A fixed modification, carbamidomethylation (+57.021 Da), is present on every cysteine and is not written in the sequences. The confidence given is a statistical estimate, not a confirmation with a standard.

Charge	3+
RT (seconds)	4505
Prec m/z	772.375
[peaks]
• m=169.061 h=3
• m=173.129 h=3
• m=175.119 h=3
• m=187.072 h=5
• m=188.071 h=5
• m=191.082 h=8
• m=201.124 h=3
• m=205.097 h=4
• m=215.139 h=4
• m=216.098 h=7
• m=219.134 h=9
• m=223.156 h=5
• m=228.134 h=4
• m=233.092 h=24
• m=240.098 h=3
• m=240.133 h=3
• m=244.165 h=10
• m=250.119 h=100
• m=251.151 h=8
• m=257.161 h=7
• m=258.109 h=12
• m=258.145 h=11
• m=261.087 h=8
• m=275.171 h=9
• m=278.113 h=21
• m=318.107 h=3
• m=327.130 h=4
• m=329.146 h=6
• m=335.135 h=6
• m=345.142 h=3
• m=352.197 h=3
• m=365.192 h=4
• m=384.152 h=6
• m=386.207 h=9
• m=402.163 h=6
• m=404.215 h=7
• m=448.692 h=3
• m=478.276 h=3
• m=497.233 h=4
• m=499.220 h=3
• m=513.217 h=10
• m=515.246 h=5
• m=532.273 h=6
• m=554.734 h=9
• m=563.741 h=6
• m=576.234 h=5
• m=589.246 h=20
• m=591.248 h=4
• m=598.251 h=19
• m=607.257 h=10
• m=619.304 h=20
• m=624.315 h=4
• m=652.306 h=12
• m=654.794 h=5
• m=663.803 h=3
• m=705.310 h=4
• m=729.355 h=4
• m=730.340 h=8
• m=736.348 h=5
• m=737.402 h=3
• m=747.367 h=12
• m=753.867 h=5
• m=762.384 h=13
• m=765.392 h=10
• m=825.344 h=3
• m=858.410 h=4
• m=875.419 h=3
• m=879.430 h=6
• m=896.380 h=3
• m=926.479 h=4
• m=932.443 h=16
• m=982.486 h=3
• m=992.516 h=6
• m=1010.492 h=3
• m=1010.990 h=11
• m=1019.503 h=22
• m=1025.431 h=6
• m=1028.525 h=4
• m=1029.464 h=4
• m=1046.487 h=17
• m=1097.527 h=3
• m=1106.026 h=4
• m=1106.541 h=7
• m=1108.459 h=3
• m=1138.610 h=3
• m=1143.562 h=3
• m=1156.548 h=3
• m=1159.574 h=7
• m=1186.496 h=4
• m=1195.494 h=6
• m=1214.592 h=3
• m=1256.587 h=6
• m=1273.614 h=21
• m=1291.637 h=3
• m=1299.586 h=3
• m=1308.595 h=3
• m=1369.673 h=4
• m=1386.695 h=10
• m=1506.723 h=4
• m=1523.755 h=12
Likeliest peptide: NYGENTIHININGQQSQEQK
How sure: secure
Other possibilities: none
Molecular formula: C96H151N31O36
Theoretical neutral mass: 2314.0938 Da
Explained intensity: 61%
Bond coverage: 14 of 19
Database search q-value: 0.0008
Protein: Vitellogenin-6 (vit-6, P18948)
Species: Caenorhabditis elegans
Precursor neutral mass: 2314.103 Da
Residues the ladder does not order: N1-Y2, E4-I7, Q19-K20
Annotation: int. GE-H2O 169.061 | int. GE 187.072 | int. TI 215.139 | int. NT 216.098 | int. IH-CO 223.156 | int. IN 228.134 | int. QE-H2O 240.098 | a(2) 250.119 | int. IH 251.151 | y(2)-H2O 257.161 | int. QE 258.109 | y(2)-NH3 258.145 | b(2)-NH3 261.087 | y(2) 275.171 | b(2) 278.113 | b(3)-NH3 318.107 | int. ENT-H2O 327.130 | b(3) 335.135 | int. ENT 345.142 | int. TIH 352.197 | int. HIN 365.192 | y(3)-H2O 386.207 | int. GENT 402.163 | y(3) 404.215 | int. IHIN 478.276 | y(4)-NH3 515.246 | y(4) 532.273 | y(5) 619.304 | y(6)-H2O 729.355 | y(6)-NH3 730.340 | y(6) 747.367 | y(13)-NH3(2+) 753.867 | y(13)(2+) 762.384 | y(7) 875.419 | y(8) 932.443 | y(17)-NH3(2+) 982.486 | y(18)-H2O(2+) 1010.492 | y(18)-NH3(2+) 1010.990 | y(18)(2+) 1019.503 | y(9)-NH3 1029.464 | y(9) 1046.487 | b(10) 1156.548 | y(10) 1159.574 | y(11)-NH3 1256.587 | y(11) 1273.614 | y(12)-NH3 1369.673 | y(12) 1386.695 | y(13)-NH3 1506.723 | y(13) 1523.755

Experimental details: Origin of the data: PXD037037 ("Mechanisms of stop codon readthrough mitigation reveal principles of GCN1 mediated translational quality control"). The study covers Caenorhabditis elegans and Homo sapiens. Proteins were cut into peptides with trypsin. Fragment spectra were generated by HCD and measured on Q Exactive HF.